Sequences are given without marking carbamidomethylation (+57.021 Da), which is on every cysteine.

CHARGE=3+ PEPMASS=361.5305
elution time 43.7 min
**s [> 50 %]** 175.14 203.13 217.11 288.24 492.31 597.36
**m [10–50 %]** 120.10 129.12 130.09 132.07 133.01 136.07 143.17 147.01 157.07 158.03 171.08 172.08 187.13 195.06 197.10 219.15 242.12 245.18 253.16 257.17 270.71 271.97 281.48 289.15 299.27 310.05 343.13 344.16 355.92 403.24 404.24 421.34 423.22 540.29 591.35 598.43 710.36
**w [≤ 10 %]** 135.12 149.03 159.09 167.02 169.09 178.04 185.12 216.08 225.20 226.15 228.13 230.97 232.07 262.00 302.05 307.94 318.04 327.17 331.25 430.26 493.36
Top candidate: MLGAIGHDLR (near certain, 99%)
Mods: none
Bond coverage: 7 of 9
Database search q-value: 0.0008
Marked peaks: 175.14 y_1 +R; 288.24 y_2 +L; 403.24 y_3 +D; 540.29 y_4 +H; 270.71 y_4++; 597.36 y_5 +G; 299.27 y_5++; 710.36 y_6 +I; 245.18 b_2 +ML; 217.11 a_2; 598.43 y_5 13C

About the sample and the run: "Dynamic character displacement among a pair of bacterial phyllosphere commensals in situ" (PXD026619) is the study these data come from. Species in the dataset: Rhizobium sp. Leaf68 and Sphingomonas sp. Leaf257. Proteins were subjected to digestion with trypsin. Fragmentation by HCD; spectra measured on Orbitrap Fusion. Fragment masses are of low resolution, good to about 0.5 m/z.